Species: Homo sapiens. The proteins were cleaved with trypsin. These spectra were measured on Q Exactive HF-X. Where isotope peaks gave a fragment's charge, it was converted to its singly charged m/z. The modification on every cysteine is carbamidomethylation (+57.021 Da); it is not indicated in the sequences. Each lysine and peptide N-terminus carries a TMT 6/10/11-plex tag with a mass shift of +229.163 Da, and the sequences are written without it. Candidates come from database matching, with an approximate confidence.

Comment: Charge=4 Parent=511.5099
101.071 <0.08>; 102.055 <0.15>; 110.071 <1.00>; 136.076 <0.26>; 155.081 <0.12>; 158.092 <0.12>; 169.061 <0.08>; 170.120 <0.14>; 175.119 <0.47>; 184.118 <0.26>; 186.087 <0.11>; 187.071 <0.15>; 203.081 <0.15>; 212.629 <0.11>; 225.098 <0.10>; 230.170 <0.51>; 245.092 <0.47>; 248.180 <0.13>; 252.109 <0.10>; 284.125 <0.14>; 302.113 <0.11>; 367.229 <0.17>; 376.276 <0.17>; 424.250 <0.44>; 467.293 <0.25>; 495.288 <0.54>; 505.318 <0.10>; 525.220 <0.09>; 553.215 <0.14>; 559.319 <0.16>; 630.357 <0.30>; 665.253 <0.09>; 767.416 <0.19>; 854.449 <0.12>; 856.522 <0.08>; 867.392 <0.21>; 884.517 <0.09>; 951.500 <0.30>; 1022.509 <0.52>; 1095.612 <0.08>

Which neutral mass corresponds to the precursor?
The calculation (m/z − 1.00728) × 4 returns 2042.010 Da.

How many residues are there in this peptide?
Its length is 18 residues.

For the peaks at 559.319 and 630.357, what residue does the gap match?
A residue mass of 71.037, that of alanine (A), matches the observed gap of 71.038.

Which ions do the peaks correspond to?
[(101.071, "immonium Q"), (102.055, "immonium E"), (110.071, "immonium H"), (155.081, "internal PG"), (158.092, "y1-17"), (169.061, "internal GE-18"), (175.119, "y1"), (184.118, "b1(2+)"), (186.087, "internal GQ"), (187.071, "internal GE"), (212.629, "b2(2+)"), (225.098, "internal SH"), (230.170, "tag ion"), (284.125, "internal PGE"), (367.229, "b1"), (424.250, "b2"), (467.293, "a3"), (495.288, "b3"), (559.319, "y5"), (630.357, "y6"), (767.416, "y7"), (854.449, "y8"), (951.500, "y9")]

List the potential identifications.
HGAPGEEGQPSHAALAER
Conf.: very strong

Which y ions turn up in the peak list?
y1, y5, y6, y7, y8 and y9.